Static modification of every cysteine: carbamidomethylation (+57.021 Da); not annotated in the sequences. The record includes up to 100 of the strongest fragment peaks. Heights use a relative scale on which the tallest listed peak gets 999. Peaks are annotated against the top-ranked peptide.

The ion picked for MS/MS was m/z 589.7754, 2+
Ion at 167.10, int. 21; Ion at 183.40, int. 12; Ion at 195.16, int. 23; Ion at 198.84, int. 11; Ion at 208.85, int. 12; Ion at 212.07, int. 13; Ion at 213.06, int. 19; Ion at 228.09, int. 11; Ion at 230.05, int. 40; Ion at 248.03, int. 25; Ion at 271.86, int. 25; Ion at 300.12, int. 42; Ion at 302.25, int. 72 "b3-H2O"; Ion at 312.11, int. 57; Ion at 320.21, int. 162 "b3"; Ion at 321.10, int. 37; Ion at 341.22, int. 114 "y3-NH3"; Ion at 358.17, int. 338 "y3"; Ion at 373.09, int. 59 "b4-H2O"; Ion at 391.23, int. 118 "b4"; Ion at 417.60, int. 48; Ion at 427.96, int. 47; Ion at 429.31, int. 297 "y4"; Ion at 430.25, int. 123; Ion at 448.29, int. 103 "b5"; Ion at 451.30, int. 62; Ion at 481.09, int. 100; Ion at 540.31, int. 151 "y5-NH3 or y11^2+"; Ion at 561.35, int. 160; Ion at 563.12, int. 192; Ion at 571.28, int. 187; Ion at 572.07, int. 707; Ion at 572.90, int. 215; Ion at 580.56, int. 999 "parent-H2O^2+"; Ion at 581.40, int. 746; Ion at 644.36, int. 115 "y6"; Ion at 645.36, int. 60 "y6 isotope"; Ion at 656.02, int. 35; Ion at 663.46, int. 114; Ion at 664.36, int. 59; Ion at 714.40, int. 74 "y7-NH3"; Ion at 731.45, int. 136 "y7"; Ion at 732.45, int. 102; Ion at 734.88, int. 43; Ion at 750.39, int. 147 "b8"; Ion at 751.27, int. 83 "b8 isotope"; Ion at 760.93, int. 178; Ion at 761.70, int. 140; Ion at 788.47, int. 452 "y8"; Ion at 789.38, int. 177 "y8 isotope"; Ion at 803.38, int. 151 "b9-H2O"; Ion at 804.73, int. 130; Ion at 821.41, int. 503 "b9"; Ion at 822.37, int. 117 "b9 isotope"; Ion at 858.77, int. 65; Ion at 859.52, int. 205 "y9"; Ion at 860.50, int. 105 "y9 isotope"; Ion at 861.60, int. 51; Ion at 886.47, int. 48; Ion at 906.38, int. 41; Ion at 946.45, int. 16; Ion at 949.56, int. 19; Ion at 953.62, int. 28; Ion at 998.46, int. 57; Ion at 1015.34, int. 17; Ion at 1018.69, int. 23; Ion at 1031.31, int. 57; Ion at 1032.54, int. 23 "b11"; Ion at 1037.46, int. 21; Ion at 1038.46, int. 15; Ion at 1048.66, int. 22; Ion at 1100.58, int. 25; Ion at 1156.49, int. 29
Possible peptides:
1. (+42.01)-GGYAGSSQAPNK (prob. 40%)
Observed mass: 1177.536 Da

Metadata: Sampled organism(s): Homo sapiens. Recorded for this sample: strain: MCF-7; material: cells; extract: immunoprecipitate, in-gel trypsin digest. Protease for the digest: trypsin. Fragment masses are of low resolution, good to about 0.5 m/z.